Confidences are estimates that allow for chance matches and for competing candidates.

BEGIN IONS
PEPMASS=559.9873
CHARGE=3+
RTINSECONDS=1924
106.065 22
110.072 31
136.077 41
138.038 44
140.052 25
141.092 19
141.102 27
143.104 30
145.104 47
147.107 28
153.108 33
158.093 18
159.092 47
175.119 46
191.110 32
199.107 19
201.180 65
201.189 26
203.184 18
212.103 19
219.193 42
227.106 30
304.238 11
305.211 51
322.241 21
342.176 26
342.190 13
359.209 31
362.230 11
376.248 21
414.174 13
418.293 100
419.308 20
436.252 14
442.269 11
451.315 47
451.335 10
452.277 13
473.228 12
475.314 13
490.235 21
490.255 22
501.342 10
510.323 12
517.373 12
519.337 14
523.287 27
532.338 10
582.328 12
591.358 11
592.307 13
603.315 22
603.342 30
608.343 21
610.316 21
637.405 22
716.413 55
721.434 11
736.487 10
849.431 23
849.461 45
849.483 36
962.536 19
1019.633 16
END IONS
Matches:
- (itraq8)-ITAGSDILLMPSR - very high, 99%
Modified residues: an iTRAQ 8-plex tag on the N-terminus
Elemental formula: C66[13C]7H128N19[15N]O22S
Calculated monoisotopic mass: 1676.9438 Da
Precursor mass error: -2.2 ppm
Share of listed intensity explained: 27%
Assignments: 158.09 = y1-NH3 | 175.12 = y1 | 305.21 = tag ion | 342.18 = y3-NH3 | 359.21 = y3 | 418.29 = b1 | 490.24 = y4 | 501.34 = b2-H2O | 519.34 = b2 | 716.41 = y6 | 849.46 = b6 | 962.54 = b7

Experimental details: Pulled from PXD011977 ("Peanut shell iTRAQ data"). The sample was obtained from Arachis hypogaea. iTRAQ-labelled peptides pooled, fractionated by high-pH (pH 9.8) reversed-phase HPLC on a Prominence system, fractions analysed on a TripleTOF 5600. Proteolysis: trypsin. Recorded on TripleTOF 5600.